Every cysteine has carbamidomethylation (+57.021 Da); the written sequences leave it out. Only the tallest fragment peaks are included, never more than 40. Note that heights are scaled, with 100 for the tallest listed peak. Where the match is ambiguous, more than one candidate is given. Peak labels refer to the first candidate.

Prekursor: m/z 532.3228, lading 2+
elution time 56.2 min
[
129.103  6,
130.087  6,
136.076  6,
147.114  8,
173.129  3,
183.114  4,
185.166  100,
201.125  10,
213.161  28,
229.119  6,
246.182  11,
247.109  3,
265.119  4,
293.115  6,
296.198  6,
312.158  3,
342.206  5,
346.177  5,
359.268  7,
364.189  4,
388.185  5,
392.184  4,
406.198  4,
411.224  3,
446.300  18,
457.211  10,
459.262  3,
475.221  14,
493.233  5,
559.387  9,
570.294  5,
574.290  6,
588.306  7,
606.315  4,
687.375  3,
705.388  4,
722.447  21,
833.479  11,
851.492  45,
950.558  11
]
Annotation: y1 (147.114), y2 (246.182), y3 (359.268), y4 (446.300), y5 (559.387), y6 (722.447), y7 (851.492), y8 (950.558), b2 (213.161), b3 (342.206), b6 (705.388), y1-18 (129.103), y1-17 (130.087), y7-18 (833.479), b6-18 (687.375), a2 (185.166), internal LS-28 (173.129), internal LS-18 (183.114), internal LS (201.125), internal VE (229.119), internal EY-28 (265.119), internal EY (293.115), internal YLS-18 (346.177), internal YLS (364.189), internal VEY (392.184), internal EYL (406.198), internal EYLS (493.233), immonium Y (136.076)
Peptide call: IVEYLSLVK - 0.99
Molecular formula: C51H86N10O14
Monoisotopic mass: 1062.6325 Da
Matched intensity: 84%
Backbone bonds with an ion: 8 of 8
Observed mass: 1062.631 Da
Residues whose order the peaks leave open: none

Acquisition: The sample was taken from Homo sapiens. Fragmented by HCD.